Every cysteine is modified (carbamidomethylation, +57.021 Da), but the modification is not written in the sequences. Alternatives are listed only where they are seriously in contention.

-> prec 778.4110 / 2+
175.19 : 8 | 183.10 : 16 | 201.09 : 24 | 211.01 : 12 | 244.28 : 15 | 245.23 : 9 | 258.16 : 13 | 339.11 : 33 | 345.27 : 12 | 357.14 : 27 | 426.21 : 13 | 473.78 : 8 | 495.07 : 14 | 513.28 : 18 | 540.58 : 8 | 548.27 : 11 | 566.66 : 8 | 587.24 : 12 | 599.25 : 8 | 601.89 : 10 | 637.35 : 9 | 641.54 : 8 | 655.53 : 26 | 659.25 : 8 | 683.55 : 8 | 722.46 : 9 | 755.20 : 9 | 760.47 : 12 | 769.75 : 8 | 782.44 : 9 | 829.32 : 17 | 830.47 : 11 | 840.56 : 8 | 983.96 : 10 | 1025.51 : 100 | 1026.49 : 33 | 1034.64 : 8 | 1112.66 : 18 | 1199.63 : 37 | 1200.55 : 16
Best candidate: EVQSSPVAVQWTPK
How sure: confident
Modified residues: none
Formula: C70H110N18O22
Calculated monoisotopic mass: 1554.8042 Da
Mass error: +2.1 ppm
Intensity explained: 59%
Backbone bonds with an ion: 6 of 13
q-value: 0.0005
Organism: Danio rerio
Observed mass: 1554.807 Da
Stretches of unproven order: E1-Q3, S5-V7, A8-V9, Q10-W11, P13-K14
Assigned peaks:
mz,ion
244.28,y_2
345.27,y_3
659.25,y_5
829.32,y_7
1112.66,y_10
1199.63,y_11
357.14,b_3
641.54,y_5-H2O
655.53,y_12-H2O²⁺
211.01,b_2-H2O
339.11,b_3-H2O
426.21,b_4-H2O
201.09,a_2
1025.51,y_9 or b_10
830.47,y_7 isotope
1200.55,y_11 isotope

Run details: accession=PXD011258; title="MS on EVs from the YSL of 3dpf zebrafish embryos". organism=Danio rerio. Conditions of this sample: material: extracellular vesicles. Cleaved with trypsin. These are HCD spectra acquired on LTQ Orbitrap. Fragment tolerance: 0.5 m/z.